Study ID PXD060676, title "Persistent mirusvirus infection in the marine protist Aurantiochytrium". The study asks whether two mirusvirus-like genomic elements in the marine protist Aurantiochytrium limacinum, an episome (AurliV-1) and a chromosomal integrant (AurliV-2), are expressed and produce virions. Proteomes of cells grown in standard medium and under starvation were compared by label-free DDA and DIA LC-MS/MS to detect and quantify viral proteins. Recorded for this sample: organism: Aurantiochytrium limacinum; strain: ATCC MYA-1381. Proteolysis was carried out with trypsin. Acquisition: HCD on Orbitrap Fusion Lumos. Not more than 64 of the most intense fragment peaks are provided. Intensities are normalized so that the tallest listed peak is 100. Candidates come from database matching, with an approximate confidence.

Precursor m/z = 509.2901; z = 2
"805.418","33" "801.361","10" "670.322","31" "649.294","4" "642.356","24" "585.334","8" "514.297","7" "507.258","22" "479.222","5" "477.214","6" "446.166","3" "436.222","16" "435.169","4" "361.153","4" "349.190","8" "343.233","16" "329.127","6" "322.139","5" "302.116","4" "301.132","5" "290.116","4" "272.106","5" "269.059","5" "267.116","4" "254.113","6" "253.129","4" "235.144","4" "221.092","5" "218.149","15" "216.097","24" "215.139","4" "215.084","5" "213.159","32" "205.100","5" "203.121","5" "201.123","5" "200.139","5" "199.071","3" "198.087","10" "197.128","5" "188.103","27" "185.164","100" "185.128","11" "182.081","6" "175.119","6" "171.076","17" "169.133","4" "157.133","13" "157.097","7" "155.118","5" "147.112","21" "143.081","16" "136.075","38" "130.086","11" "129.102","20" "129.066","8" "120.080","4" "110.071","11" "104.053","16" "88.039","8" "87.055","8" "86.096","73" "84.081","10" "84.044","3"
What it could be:
- IVYGAGNPVK	0.99
Modified residues: none | Molecular formula: C47H76N12O13 | Calculated monoisotopic mass: 1016.5655 Da | Precursor mass error: +0.2 ppm | Intensity explained: 52% | Residues whose order the peaks leave open: I1-V2, G6-N7, P8-V9
Assigned peaks:
- 147.11: y1
- 343.23: y3
- 514.30: y5
- 585.33: y6
- 642.36: y7
- 805.42: y8
- 213.16: b2
- 129.10: y1-18
- 130.09: y1-17
- 185.16: a2
- 129.07: int. GA
- 169.13: int. PV-28
- 197.13: int. PV
- 221.09: int. YG
- 84.08: K-17 immonium
- 86.10: L/I immonium
- 87.06: N immonium
- 136.08: Y immonium